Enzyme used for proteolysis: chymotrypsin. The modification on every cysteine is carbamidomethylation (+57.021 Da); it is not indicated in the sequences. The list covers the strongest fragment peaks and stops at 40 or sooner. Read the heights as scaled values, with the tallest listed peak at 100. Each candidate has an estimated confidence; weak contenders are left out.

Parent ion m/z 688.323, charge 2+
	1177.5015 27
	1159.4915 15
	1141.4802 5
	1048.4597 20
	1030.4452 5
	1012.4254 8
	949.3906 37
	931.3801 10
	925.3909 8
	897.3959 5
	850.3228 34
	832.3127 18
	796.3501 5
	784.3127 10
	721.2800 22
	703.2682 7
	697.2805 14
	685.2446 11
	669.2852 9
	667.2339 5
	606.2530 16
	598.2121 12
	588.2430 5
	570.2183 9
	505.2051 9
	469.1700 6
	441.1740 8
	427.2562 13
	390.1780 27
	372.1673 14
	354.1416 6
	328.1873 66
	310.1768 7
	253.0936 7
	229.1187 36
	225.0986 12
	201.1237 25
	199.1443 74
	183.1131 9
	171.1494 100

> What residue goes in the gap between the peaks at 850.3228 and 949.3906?
The two peaks differ by 99.0678; this matches valine (V), residue mass 99.0684.

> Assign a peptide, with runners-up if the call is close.
VVEVVEDTDHSF
Chance of being right: 99%

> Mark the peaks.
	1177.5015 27 y10
	1159.4915 15 y10-H2O
	1141.4802 5 ?
	1048.4597 20 y9
	1030.4452 5 y9-H2O
	1012.4254 8 ?
	949.3906 37 y8
	931.3801 10 y8-H2O
	925.3909 8 ?
	897.3959 5 ?
	850.3228 34 y7
	832.3127 18 y7-H2O
	796.3501 5 ?
	784.3127 10 ?
	721.2800 22 y6
	703.2682 7 y6-H2O
	697.2805 14 ?
	685.2446 11 ?
	669.2852 9 ?
	667.2339 5 ?
	606.2530 16 y5
	598.2121 12 ?
	588.2430 5 y5-H2O
	570.2183 9 ?
	505.2051 9 y4
	469.1700 6 DTDH internal
	441.1740 8 TDHS internal
	427.2562 13 b4
	390.1780 27 y3
	372.1673 14 y3-H2O
	354.1416 6 TDH internal
	328.1873 66 b3
	310.1768 7 b3-H2O
	253.0936 7 DH internal
	229.1187 36 VE internal
	225.0986 12 HS internal
	201.1237 25 VE-CO internal
	199.1443 74 b2
	183.1131 9 ?
	171.1494 100 a2

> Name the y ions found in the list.
y3, y4, y5, y6, y7, y8, y9 and y10.

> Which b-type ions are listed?
b2, b3 and b4.

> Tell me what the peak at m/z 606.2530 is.
m/z 606.2530 = y5; the last 5 residues (TDHSF), charge 1+.